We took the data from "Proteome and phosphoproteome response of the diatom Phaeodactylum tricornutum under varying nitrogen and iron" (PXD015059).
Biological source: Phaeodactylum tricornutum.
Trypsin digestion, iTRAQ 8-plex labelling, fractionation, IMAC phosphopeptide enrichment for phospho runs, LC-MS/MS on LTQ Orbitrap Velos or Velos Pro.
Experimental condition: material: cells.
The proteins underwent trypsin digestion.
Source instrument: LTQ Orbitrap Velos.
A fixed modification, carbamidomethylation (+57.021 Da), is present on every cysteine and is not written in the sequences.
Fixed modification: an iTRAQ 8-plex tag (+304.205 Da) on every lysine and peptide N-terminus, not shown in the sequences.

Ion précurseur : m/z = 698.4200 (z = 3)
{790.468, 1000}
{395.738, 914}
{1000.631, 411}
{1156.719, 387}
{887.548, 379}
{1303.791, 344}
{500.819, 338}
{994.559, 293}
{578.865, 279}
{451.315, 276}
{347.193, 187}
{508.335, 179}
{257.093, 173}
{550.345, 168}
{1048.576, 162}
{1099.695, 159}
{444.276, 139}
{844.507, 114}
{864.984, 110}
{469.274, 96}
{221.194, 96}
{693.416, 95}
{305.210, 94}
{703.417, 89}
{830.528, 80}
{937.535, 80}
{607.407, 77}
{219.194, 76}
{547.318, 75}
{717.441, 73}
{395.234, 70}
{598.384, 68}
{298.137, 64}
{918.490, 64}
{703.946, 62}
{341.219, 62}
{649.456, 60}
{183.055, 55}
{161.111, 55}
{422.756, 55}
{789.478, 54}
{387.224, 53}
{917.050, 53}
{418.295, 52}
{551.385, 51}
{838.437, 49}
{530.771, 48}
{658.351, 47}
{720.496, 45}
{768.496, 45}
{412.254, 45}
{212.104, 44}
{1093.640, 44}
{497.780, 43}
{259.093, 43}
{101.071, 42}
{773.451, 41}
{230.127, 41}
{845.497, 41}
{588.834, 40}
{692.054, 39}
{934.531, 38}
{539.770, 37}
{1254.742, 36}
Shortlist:
* LIADIGLVGFPNAGK: 99%
Modifications: only the fixed ones
Formula: C83[13C]14H161N23[15N]2O25
Theoretical neutral mass: 2092.2506 Da
Mass error: -5.9 ppm
Matched intensity: 60%
Backbone bonds with an ion: 11 of 14
Source protein: Uncharacterized protein (PHATRDRAFT_20124, B7FYH3)
Position in protein: 254-268
Organism: Phaeodactylum tricornutum
Order not fixed by the main ion series: I2-D4, N12-A13
Peak assignments:
212.10  internal PN
305.21  cleaved tag
387.22  y5-NH3++
395.74  y5++
418.30  b1+
451.32  y1+
469.27  y6++
497.78  y7++
508.34  y2+
547.32  y8++
693.42  y4+
717.44  b4+
773.45  y5-NH3+
790.47  y5+
830.53  b5+
887.55  b6+
937.54  y6+
994.56  y7+
1000.63  b7+
1099.70  b8+
1156.72  b9+
1303.79  b10+